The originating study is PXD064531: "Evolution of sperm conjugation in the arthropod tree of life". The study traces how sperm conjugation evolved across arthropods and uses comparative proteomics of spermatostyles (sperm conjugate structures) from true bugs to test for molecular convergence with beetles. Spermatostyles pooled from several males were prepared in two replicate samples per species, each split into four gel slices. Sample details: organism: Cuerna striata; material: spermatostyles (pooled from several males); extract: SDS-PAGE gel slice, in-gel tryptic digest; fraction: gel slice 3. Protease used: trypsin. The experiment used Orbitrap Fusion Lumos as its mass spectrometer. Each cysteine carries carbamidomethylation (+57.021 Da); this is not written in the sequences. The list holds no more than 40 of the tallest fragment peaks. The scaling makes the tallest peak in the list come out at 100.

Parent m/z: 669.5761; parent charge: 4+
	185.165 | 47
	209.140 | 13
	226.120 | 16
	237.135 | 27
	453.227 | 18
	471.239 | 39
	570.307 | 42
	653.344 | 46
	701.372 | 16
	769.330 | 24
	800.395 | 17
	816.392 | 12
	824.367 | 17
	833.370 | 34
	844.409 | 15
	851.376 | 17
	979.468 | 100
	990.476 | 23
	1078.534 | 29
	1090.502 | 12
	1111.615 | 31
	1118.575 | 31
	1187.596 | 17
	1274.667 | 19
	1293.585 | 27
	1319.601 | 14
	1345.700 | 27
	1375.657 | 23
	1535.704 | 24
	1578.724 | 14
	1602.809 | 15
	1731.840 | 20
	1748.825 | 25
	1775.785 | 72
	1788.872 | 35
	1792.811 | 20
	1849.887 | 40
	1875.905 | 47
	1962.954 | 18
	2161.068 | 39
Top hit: HVSFVTESGEEQAGVKEETENIQK
Estimated probability: 90%
Theoretical neutral mass: 2674.2722 Da
Intensity explained: 39%
Bond coverage: 11 of 23
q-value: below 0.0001
Protein: Uncharacterized protein (g.37678, A0A1B6F2Y0)
Position in protein: 133-156
Stretches of unproven order: H1-V2, S3-F4, T6-E7, E11-Q12, G14-V15, E17-K24
Assigned peaks:
	185.165 | 47 n/a
	209.140 | 13 a2
	226.120 | 16 n/a
	237.135 | 27 b2
	453.227 | 18 b4-H2O
	471.239 | 39 b4
	570.307 | 42 b5
	653.344 | 46 b6-H2O
	701.372 | 16 n/a
	769.330 | 24 n/a
	800.395 | 17 b7
	816.392 | 12 n/a
	824.367 | 17 n/a
	833.370 | 34 n/a
	844.409 | 15 y7-NH3
	851.376 | 17 n/a
	979.468 | 100 n/a
	990.476 | 23 y8
	1078.534 | 29 n/a
	1090.502 | 12 n/a
	1111.615 | 31 n/a
	1118.575 | 31 y9
	1187.596 | 17 n/a
	1274.667 | 19 y11
	1293.585 | 27 n/a
	1319.601 | 14 n/a
	1345.700 | 27 y12
	1375.657 | 23 n/a
	1535.704 | 24 n/a
	1578.724 | 14 n/a
	1602.809 | 15 y14
	1731.840 | 20 y15
	1748.825 | 25 n/a
	1775.785 | 72 n/a
	1788.872 | 35 y16
	1792.811 | 20 n/a
	1849.887 | 40 n/a
	1875.905 | 47 y17
	1962.954 | 18 n/a
	2161.068 | 39 n/a